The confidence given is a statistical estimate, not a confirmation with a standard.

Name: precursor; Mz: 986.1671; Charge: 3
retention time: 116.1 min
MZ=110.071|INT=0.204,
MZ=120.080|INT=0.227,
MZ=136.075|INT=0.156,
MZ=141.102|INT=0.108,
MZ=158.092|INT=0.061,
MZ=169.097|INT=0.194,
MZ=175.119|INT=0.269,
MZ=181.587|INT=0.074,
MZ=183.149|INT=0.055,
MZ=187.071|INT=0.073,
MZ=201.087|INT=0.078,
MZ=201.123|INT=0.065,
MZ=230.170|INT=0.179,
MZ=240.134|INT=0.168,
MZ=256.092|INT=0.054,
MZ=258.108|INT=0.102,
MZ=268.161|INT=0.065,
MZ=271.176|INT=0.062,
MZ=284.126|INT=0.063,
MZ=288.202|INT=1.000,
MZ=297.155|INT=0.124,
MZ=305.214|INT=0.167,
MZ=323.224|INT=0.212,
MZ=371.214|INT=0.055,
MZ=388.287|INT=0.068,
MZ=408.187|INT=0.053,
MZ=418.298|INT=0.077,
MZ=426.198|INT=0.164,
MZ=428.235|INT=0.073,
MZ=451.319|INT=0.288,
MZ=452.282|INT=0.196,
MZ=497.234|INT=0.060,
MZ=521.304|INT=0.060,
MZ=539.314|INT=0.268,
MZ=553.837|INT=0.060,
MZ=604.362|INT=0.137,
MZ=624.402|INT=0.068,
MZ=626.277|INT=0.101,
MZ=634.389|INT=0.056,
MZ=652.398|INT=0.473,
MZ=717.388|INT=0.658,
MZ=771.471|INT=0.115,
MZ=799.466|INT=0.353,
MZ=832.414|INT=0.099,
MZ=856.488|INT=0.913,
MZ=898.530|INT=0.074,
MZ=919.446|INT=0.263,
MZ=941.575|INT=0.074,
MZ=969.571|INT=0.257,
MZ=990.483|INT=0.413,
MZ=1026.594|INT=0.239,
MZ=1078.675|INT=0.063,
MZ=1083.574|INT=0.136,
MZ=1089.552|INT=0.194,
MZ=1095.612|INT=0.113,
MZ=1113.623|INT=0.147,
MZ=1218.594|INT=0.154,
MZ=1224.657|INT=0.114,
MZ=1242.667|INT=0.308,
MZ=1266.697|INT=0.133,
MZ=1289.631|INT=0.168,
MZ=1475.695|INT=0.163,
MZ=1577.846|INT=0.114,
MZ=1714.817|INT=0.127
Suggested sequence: (tmtpro)-FSLFGLGSEPAAGEAEVASDGGTVDLR
Certainty: very high
Modifications: a TMTpro tag on the N-terminus | Chemical formula: C123[13C]7H203N31[15N]2O45 | Theoretical neutral mass: 2955.4786 Da | Error: +0.3 ppm | Matched intensity: 78% | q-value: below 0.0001 | Neutral mass: 2955.479 Da
Peak assignments:
| m/z | ion |
|---|---|
| 175.119 | y1 |
| 288.202 | y2 |
| 717.388 | y7 |
| 832.414 | y8 |
| 919.446 | y9 |
| 990.483 | y10 |
| 1089.552 | y11 |
| 1218.594 | y12 |
| 1289.631 | y13 |
| 1475.695 | y15 |
| 1714.817 | y18 |
| 452.282 | b1 |
| 539.314 | b2 |
| 652.398 | b3 |
| 799.466 | b4 |
| 856.488 | b5 |
| 969.571 | b6 |
| 1026.594 | b7 |
| 1113.623 | b8 |
| 1242.667 | b9 |
| 158.092 | y1-NH3 |
| 271.176 | y2-NH3 |
| 521.304 | b2-H2O |
| 634.389 | b3-H2O |
| 1095.612 | b8-H2O |
| 1224.657 | b9-H2O |
| 624.402 | a3 |
| 771.471 | a4 |
| 941.575 | a6 |
| 141.102 | int PA-CO |
| 169.097 | int PA |
| 187.071 | int GE |
| 201.087 | int EA |
| 201.123 | int SL |
| 240.134 | int PAA |
| 258.108 | int AGE |
| 297.155 | int PAAG |
| 426.198 | int PAAGE |
| 497.234 | int PAAGEA |
| 120.080 | immonium F |
| 305.214 | whole tag |

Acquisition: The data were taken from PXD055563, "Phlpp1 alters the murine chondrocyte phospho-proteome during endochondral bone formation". Sample source (organism): Mus musculus. Experimental condition: material: chondrocytes; extract: total protein (unenriched); fraction: 09. Protease: trypsin. The mass spectrometer was Orbitrap Fusion Lumos.